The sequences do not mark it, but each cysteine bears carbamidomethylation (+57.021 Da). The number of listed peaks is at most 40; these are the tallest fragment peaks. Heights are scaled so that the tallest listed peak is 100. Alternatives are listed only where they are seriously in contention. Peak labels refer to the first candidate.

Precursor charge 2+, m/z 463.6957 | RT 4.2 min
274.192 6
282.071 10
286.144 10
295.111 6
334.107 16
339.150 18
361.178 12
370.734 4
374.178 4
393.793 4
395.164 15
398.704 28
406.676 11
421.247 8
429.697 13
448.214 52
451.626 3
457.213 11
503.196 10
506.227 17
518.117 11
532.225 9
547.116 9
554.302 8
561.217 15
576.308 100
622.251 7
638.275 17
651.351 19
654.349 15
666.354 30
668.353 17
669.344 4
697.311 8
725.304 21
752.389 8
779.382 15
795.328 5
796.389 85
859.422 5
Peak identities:
* 725.304 = y6+
* 638.275 = y5+
* 506.227 = y4-NH3+
* 406.676 = y7++
* 795.328 = y7-NH3+
Leading candidate: NSSDNDFK
Confidence: 0.90
Runners-up: n/a
Modifications: none | Precursor mass error: -1.0 ppm | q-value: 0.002 | Source protein: Iron complex outermembrane recepter protein (SAMN05444388_10372, A0A1M5KGD8) | Precursor neutral mass: 925.377 Da | Residues the ladder does not order: D4-K8

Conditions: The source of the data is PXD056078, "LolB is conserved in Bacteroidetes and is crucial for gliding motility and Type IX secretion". Derived from Flavobacterium johnsoniae. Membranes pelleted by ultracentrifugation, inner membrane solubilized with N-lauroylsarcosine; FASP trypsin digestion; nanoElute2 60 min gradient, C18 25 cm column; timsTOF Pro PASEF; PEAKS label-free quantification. Digestion: trypsin. Mass spectrometer used: timsTOF Pro.